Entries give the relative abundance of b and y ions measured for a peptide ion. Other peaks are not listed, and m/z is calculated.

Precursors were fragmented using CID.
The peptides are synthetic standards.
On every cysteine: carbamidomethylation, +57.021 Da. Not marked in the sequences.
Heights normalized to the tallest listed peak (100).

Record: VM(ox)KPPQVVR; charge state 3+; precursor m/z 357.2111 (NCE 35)
(175.119 : 2) [y1] (247.111 : 9) [b2] (274.187 : 6) [y2] (299.687 : 2) [y5^2] (348.214 : 22) [y6^2]
(349.189 : 4) [b6^2] (373.256 : 13) [y3] (398.723 : 2) [b7^2] (412.261 : 100) [y7^2] (485.779 : 100) [y8^2]
(501.314 : 2) [y4] (598.367 : 4) [y5] (695.420 : 18) [y6]

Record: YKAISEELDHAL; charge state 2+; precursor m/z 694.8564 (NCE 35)
(292.166 : 26) [b2] (340.198 : 9) [y3] (363.203 : 13) [b3] (455.225 : 7) [y4] (457.217 : 1) [y8^2]
(467.748 : 1) [b8^2] (476.287 : 21) [b4] (513.759 : 2) [y9^2] (549.277 : 2) [y10^2] (563.319 : 8) [b5]
(568.309 : 13) [y5] (593.791 : 44) [b10^2] (613.325 : 18) [y11^2] (629.309 : 100) [b11^2] (697.352 : 2) [y6]
(821.404 : 10) [b7] (826.394 : 12) [y7] (913.426 : 71) [y8] (934.488 : 8) [b8] (1026.510 : 30) [y9]
(1049.515 : 12) [b9] (1097.547 : 91) [y10] (1186.574 : 3) [b10] (1225.642 : 2) [y11]

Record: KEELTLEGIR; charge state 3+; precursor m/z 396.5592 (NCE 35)
(173.116 : 2) [y3^2] (175.119 : 21) [y1] (237.637 : 11) [y4^2] (250.639 : 2) [b4^2] (258.145 : 2) [b2]
(288.203 : 71) [y2] (294.179 : 56) [y5^2] (301.163 : 37) [b5^2] (345.224 : 99) [y3] (357.705 : 33) [b6^2]
(387.187 : 71) [b3] (422.227 : 57) [b7^2] (450.737 : 14) [b8^2] (465.766 : 5) [y8^2] (474.267 : 100) [y4]
(500.271 : 16) [b4] (507.279 : 4) [b9^2] (530.288 : 7) [y9^2] (587.351 : 24) [y5] (601.319 : 52) [b5]
(714.403 : 24) [b6]

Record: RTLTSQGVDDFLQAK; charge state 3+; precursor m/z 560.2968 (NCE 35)
(218.150 : 10) [y2] (344.193 : 4) [b6^2] (346.208 : 19) [y3] (361.198 : 1) [y6^2] (371.240 : 6) [b3]
(372.704 : 16) [b7^2] (418.711 : 9) [y7^2] (422.238 : 77) [b8^2] (459.293 : 24) [y4] (468.245 : 16) [y8^2]
(472.288 : 12) [b4] (479.751 : 15) [b9^2] (496.756 : 26) [y9^2] (537.265 : 16) [b10^2] (604.301 : 3) [y11^2]
(606.361 : 13) [y5] (610.799 : 14) [b11^2] (654.825 : 3) [y12^2] (667.341 : 19) [b12^2] (687.378 : 21) [b6]
(721.388 : 20) [y6] (731.370 : 39) [b13^2] (744.400 : 33) [b7] (761.891 : 1) [y14^2] (766.889 : 22) [b14^2]
(836.415 : 100) [y7] (843.468 : 6) [b8] (935.483 : 5) [y8] (992.505 : 13) [y9] (1073.522 : 1) [b10]

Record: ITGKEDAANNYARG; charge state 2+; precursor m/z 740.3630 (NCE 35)
(232.140 : 2) [y2] (303.178 : 7) [y3] (400.255 : 7) [b4] (466.241 : 16) [y4] (529.298 : 22) [b5]
(540.739 : 2) [y10^2] (580.284 : 18) [y5] (589.278 : 1) [b11^2] (604.786 : 30) [y11^2] (624.796 : 17) [b12^2]
(633.297 : 79) [y12^2] (644.325 : 32) [b6] (683.821 : 97) [y13^2] (694.327 : 43) [y6] (702.847 : 36) [b13^2]
(715.362 : 17) [b7] (765.364 : 48) [y7] (786.399 : 11) [b8] (836.401 : 76) [y8] (900.442 : 6) [b9]
(951.428 : 74) [y9] (1014.485 : 4) [b10] (1080.470 : 100) [y10] (1177.548 : 5) [b11] (1208.565 : 4) [y11]
(1248.585 : 6) [b12] (1265.587 : 14) [y12]

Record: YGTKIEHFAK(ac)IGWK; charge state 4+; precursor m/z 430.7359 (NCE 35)
(147.113 : 3) [y1] (195.610 : 2) [y3^2] (221.092 : 2) [b2] (252.152 : 4) [y4^2] (326.168 : 1) [b8^3]
(333.192 : 5) [y2] (337.205 : 3) [y5^2] (349.847 : 5) [b9^3] (372.724 : 2) [y6^2] (390.214 : 66) [y3]
(406.549 : 40) [b10^3] (415.214 : 5) [b7^2] (424.236 : 2) [y10^3] (446.258 : 4) [y7^2] (463.250 : 2) [b12^3]
(466.935 : 2) [y11^3] (488.748 : 5) [b8^2] (500.617 : 17) [y12^3] (503.298 : 35) [y4] (514.787 : 2) [y8^2]
(519.624 : 100) [y13^3] (524.267 : 17) [b9^2] (525.277 : 11) [b13^3] (579.309 : 2) [y9^2] (609.319 : 53) [b10^2]
(635.851 : 2) [y10^2] (665.861 : 5) [b11^2] (673.403 : 6) [y5] (694.372 : 4) [b12^2] (744.440 : 1) [y6]

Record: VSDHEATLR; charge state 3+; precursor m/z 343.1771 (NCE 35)
(187.108 : 2) [b2] (363.698 : 3) [y6^2] (389.251 : 2) [y3] (421.212 : 16) [y7^2] (460.288 : 2) [y4]
(464.728 : 100) [y8^2]

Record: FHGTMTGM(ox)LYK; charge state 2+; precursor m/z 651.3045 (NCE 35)
(285.135 : 69) [b2] (310.176 : 3) [y2] (342.156 : 7) [b3] (423.260 : 2) [y3] (443.204 : 4) [b4]
(570.296 : 2) [y4] (574.244 : 7) [b5] (577.770 : 33) [y10^2] (578.252 : 11) [b10^2] (627.317 : 7) [y5]
(675.292 : 3) [b6] (728.365 : 11) [y6] (859.405 : 10) [y7] (879.349 : 2) [b8] (960.453 : 10) [y8]
(992.433 : 5) [b9] (1017.474 : 100) [y9] (1155.496 : 6) [b10]

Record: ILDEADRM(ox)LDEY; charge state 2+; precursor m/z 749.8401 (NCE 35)
(227.175 : 3) [b2] (311.124 : 4) [y2] (342.202 : 5) [b3] (426.151 : 6) [y3] (471.245 : 5) [b4]
(480.726 : 5) [b8^2] (514.721 : 2) [y8^2] (537.268 : 4) [b9^2] (539.235 : 4) [y4] (542.282 : 3) [b5]
(594.782 : 48) [b10^2] (636.756 : 10) [y10^2] (657.309 : 5) [b6] (659.303 : 100) [b11^2] (686.270 : 5) [y5]
(693.298 : 3) [y11^2] (813.410 : 10) [b7] (842.371 : 8) [y6] (957.398 : 10) [y7] (960.445 : 15) [b8]
(1028.435 : 8) [y8] (1073.530 : 46) [b9] (1157.478 : 4) [y9] (1188.557 : 39) [b10] (1272.505 : 14) [y10]
(1317.599 : 9) [b11]

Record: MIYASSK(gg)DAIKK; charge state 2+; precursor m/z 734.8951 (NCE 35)
(245.132 : 6) [b2] (275.208 : 8) [y2] (388.292 : 3) [y3] (408.195 : 14) [b3] (408.751 : 2) [y6^2]
(448.221 : 2) [b7^2] (452.267 : 3) [y7^2] (459.329 : 15) [y4] (479.232 : 5) [b4] (495.783 : 15) [y8^2]
(505.734 : 4) [b8^2] (531.301 : 18) [y9^2] (566.264 : 2) [b5] (574.356 : 14) [y5] (597.795 : 2) [b10^2]
(612.833 : 100) [y10^2] (653.296 : 13) [b6] (661.842 : 7) [b11^2] (669.375 : 16) [y11^2] (816.494 : 10) [y6]
(895.434 : 5) [b7] (903.526 : 16) [y7] (990.558 : 39) [y8] (1010.461 : 14) [b8] (1061.595 : 23) [y9]
(1081.498 : 4) [b9] (1194.582 : 19) [b10] (1224.658 : 28) [y10] (1322.677 : 6) [b11]

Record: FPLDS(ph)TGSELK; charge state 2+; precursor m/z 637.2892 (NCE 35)
(245.128 : 28) [b2] (260.197 : 48) [y2] (267.150 : 7) [y5^2] (358.213 : 33) [b3] (389.239 : 11) [y3]
(458.687 : 9) [y8^2] (473.239 : 59) [b4] (476.271 : 20) [y4] (515.229 : 100) [y9^2] (533.293 : 39) [y5]
(741.286 : 4) [b6] (798.307 : 28) [b7] (801.339 : 52) [y7] (916.366 : 63) [y8] (1014.382 : 22) [b9]
(1029.450 : 91) [y9] (1126.503 : 15) [y10] (1127.466 : 26) [b10]

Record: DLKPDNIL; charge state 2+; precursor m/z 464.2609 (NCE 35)
(132.102 : 3) [y1] (229.118 : 9) [b2] (245.186 : 3) [y2] (342.172 : 3) [b6^2] (357.213 : 6) [b3]
(398.714 : 74) [b7^2] (569.293 : 2) [b5] (571.309 : 16) [y5] (683.336 : 48) [b6] (699.404 : 21) [y6]
(796.420 : 100) [b7]

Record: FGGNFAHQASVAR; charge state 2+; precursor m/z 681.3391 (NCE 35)
(246.156 : 4) [y2] (262.119 : 2) [b3] (345.224 : 5) [y3] (376.162 : 7) [b4] (384.709 : 7) [y7^2]
(420.228 : 2) [y8^2] (430.196 : 6) [b8^2] (432.257 : 17) [y4] (493.762 : 6) [y9^2] (503.294 : 38) [y5]
(523.230 : 6) [b5] (550.783 : 10) [y10^2] (579.294 : 28) [y11^2] (594.267 : 6) [b6] (607.805 : 26) [y12^2]
(631.352 : 61) [y6] (731.326 : 22) [b7] (768.411 : 100) [y7] (839.448 : 63) [y8] (859.385 : 16) [b8]
(930.422 : 11) [b9] (986.517 : 17) [y9] (1017.454 : 4) [b10] (1100.560 : 2) [y10] (1116.522 : 5) [b11]
(1157.581 : 1) [y11] (1187.559 : 8) [b12]